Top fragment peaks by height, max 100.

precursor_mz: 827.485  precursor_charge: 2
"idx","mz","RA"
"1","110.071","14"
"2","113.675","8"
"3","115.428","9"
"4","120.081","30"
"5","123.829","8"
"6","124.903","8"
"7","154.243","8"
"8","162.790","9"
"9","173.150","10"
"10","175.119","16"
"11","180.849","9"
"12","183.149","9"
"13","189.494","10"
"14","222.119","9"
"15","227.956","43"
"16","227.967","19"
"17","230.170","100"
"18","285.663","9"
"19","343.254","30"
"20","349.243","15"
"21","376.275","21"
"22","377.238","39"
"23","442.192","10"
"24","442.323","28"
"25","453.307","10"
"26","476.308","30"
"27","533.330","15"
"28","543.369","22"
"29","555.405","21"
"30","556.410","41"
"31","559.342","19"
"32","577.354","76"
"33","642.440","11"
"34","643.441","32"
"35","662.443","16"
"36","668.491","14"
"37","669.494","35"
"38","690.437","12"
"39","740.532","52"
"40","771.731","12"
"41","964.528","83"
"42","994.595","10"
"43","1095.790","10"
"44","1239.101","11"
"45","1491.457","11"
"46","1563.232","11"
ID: (+229.16)-FVTIPESQFK(+229.16)
ID confidence: strong
PTMs: a TMT 6/10/11-plex tag on the N-terminus and a TMT 6/10/11-plex tag on K10
Molecular formula: C73[13C]8H126N14[15N]2O20
Bond coverage: 5 of 9
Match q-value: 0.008
Organism: Drosophila melanogaster
Neutral mass: 1652.955 Da
Residues whose order the peaks leave open: P5-F9
Explained peaks: 376.275 y1, 964.528 y6, 377.238 b1, 476.308 b2, 577.354 b3, 690.437 b4, 559.342 b3-H2O, 349.243 a1, 662.443 a4, 442.192 internal PESQ, 120.081 F immonium, 230.170 whole tag

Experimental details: Species of origin: Drosophila melanogaster. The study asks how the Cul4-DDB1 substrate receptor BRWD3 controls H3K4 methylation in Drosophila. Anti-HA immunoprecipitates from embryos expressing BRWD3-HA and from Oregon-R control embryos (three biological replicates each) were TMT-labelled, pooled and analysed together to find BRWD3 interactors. The sample: material: embryos; time: 18-24 h after egg laying; extract: anti-HA immunoprecipitation; mixed conditions: BRWD3-HA IP and Oregon-R control IP, 3 replicates each. Digestion of the proteins employed trypsin. The spectra come from Orbitrap Fusion, and fragmentation was by HCD.